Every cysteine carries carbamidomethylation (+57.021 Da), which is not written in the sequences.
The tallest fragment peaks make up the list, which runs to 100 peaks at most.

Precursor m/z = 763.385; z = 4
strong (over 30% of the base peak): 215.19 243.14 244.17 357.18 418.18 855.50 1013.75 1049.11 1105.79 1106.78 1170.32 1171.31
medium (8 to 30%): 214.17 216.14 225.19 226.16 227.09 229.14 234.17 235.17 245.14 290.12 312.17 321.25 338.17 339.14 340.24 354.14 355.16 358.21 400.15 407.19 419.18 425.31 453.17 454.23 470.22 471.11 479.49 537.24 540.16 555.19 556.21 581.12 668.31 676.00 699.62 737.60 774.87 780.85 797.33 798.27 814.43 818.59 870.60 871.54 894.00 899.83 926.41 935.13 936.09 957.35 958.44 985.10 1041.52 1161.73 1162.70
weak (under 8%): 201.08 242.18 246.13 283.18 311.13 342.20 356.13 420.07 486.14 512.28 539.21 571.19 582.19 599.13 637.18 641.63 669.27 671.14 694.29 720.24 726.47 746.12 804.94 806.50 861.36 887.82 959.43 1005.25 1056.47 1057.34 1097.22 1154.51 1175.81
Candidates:
- ELLDQLENAGVEIRGDELVCELHPSSK (0.99)
Modified residues: only the fixed ones; Elemental formula: C129H212N36O47S; Explained intensity: 36%; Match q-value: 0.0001; Protein match: Gamma-glutamyl phosphate reductase (proA, P39821); Protein positions: 274-300; Taxon: Bacillus subtilis; Measured neutral mass: 3049.511 Da
Peak identities:
* 215.19 = a2
* 234.17 = y2
* 243.14 = b2
* 321.25 = y3
* 338.17 = b3-H2O
* 400.15 = y4-H2O
* 418.18 = y4
* 419.18 = y4 M+1
* 453.17 = b4-H2O
* 555.19 = y5
* 556.21 = y5 M+1
* 599.13 = b5
* 668.31 = y6
* 669.27 = y6 M+1
* 694.29 = b6-H2O
* 699.62 = y19^3
* 737.60 = y20^3
* 797.33 = y7
* 870.60 = y15^2
* 935.13 = y16^2
* 957.35 = y8
* 1056.47 = y9
* 1057.34 = y9 M+1
* 1105.79 = y20^2
* 1170.32 = y21^2

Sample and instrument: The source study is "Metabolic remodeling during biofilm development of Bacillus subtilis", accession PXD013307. Sample source (organism): Bacillus subtilis subsp. subtilis NCIB 3610 = ATCC 6051 = DSM 10. Time-resolved study of metabolic remodeling during pellicle biofilm development in Bacillus subtilis, combining metabolomics, transcriptomics and proteomics. Biofilm cells were sampled at time points from 8 to 32 hours of growth; these runs are proteomic analyses of late biofilm time points. Conditions of this sample: strain: NCIB 3610; material: pellicle biofilm cells; time: 28 h. Digestion protease: trypsin. The fragmentation method was HCD. Fragment masses are of low resolution, good to about 0.5 m/z.